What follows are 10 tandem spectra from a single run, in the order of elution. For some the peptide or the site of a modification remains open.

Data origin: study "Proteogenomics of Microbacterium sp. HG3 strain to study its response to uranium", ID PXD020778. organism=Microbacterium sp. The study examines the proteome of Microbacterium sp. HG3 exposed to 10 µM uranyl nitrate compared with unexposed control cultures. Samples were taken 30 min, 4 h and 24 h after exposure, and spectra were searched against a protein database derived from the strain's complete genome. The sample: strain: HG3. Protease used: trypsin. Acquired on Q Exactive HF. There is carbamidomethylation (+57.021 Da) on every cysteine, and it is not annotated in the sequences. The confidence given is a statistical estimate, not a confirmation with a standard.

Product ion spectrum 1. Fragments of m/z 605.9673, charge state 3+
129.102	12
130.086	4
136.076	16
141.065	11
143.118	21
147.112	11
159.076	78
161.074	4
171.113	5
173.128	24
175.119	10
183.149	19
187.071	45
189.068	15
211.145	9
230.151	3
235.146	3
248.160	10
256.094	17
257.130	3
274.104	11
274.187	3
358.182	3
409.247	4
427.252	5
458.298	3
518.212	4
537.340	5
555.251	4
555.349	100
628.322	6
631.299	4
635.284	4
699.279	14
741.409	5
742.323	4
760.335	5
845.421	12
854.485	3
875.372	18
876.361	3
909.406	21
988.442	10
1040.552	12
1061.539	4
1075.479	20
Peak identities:
y1 147.112
y2 248.160
y4 458.298
y5 555.349
y7 741.409
b2 187.071
b3 274.104
b10 1075.479
y1-H2O 129.102
y1-NH3 130.086
y2-H2O 230.151
y5-H2O 537.340
b3-H2O 256.094
a2 159.076
internal LG-CO 143.118
internal LG 171.113
internal PL-CO 183.149
internal PL 211.145
internal PPLT 409.247
Possible sequences:
* DASLDELGHHADPPLTK | 0.90

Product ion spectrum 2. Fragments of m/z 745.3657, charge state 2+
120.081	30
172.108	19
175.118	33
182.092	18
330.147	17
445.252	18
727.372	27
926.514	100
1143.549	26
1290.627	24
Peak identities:
y1 175.118
y4 445.252
y9 926.514
y11 1143.549
y12 1290.627
b2-H2O 182.092
b3-NH3 330.147
a2 172.108
imm(F) 120.081
Possible sequences:
* QAFGCPVAVDNGVR | 0.90

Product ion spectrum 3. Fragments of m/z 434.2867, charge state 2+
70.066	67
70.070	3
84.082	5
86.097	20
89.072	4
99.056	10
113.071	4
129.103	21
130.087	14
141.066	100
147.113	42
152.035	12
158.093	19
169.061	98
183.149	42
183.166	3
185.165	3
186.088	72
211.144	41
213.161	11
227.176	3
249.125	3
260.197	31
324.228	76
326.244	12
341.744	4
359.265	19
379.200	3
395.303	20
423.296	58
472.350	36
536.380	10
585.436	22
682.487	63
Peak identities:
y1 147.113
y2 260.197
y3 359.265
y4 472.350
y5 585.436
y6 682.487
y6^2+ 341.744
b2 186.088
y1-H2O 129.103
y1-NH3 130.087
b2-NH3 169.061
b4-NH3 379.200
a2 158.093
internal PL-CO 183.149
internal LV-CO 185.165
internal PL 211.144
internal LV 213.161
internal LL 227.176
internal PLL 324.228
internal LLV 326.244
internal PLLV 423.296
internal PLLVI 536.380
imm(P) 70.066
imm(K-NH3) 84.082
imm(L/I) 86.097
Possible sequences:
* ANPLLVIK | 0.99

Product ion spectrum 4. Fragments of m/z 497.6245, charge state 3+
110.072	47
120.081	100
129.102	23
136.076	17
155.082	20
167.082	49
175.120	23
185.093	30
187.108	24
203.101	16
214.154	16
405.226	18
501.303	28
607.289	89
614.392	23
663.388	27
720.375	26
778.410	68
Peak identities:
y1 175.120
y5 663.388
y6 778.410
b5 501.303
b6 614.392
imm(F) 120.081
Possible sequences:
* KTTAVIVDEFVLR | 0.90

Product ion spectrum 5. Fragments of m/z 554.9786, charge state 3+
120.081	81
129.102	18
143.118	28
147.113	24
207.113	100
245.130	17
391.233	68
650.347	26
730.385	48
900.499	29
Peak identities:
y1 147.113
y3 391.233
y6 650.347
b6 730.385
b8 900.499
y1-H2O 129.102
a2 207.113
internal PF 245.130
imm(F) 120.081
Possible sequences:
* SFERPLIGLSATPFK | 0.90

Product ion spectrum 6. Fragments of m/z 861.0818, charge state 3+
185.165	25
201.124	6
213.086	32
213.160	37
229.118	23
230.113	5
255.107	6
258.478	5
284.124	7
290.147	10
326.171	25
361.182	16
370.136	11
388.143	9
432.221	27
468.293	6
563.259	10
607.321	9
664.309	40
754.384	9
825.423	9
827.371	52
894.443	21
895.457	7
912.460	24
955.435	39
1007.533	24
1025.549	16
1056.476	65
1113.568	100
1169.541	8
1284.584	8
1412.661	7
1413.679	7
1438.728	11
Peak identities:
y2 290.147
y3 361.182
y4 432.221
y5 563.259
y6 664.309
y7 827.371
y8 955.435
y9 1056.476
y10 1169.541
y11 1284.584
b2 213.160
b6 607.321
b7 754.384
b8 825.423
b9 912.460
b10 1025.549
b14 1412.661
b9-H2O 894.443
b10-H2O 1007.533
a2 185.165
internal SI 201.124
internal DL 229.118
internal TQ 230.113
internal GTND 388.143
Possible sequences:
* VLAHADFASIGTNDLTQYTMAADR | 0.99

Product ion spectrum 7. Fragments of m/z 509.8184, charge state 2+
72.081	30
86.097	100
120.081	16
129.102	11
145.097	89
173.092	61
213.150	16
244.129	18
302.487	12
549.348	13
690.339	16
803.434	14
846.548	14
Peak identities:
y5 549.348
y8 846.548
b2 173.092
b3 244.129
y1-H2O 129.102
a2 145.097
imm(L/I) 86.097
imm(F) 120.081
Possible sequences:
* TAALLAFALK | 0.90

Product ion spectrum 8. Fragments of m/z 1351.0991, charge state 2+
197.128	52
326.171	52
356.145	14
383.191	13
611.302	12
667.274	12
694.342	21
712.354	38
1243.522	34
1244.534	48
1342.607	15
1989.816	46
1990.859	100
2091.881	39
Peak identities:
y10 1243.522
y11 1342.607
y16 1989.816
b4 383.191
b6 611.302
b7 712.354
b7-H2O 694.342
internal LDP 326.171
internal PEE 356.145
y10 M+1 1244.534
Possible sequences:
* GLDPVETPEEYEVAWDETYEAMK | 0.60

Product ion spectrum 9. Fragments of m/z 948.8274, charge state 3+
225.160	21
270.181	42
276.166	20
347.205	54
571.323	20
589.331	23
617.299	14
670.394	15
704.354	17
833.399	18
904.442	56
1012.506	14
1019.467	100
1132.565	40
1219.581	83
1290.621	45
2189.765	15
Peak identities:
y2 276.166
y3 347.205
y5 589.331
y6 704.354
y7 833.399
y8 904.442
y9 1019.467
y10 1132.565
y11 1219.581
y12 1290.621
b3 270.181
b6 571.323
b7 670.394
Possible sequences:
* VAVPFGVTDLAQTAALASLDAEDELATR | 0.90

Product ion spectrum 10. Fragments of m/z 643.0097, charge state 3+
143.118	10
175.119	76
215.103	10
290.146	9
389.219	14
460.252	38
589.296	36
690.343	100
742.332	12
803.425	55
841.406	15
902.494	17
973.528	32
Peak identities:
y1 175.119
y2 290.146
y3 389.219
y4 460.252
y5 589.296
y6 690.343
y7 803.425
y8 902.494
y9 973.528
b2 215.103
b8 742.332
b9 841.406
Possible sequences:
* VDGNDVAAVLAVLTEAVDR | 0.99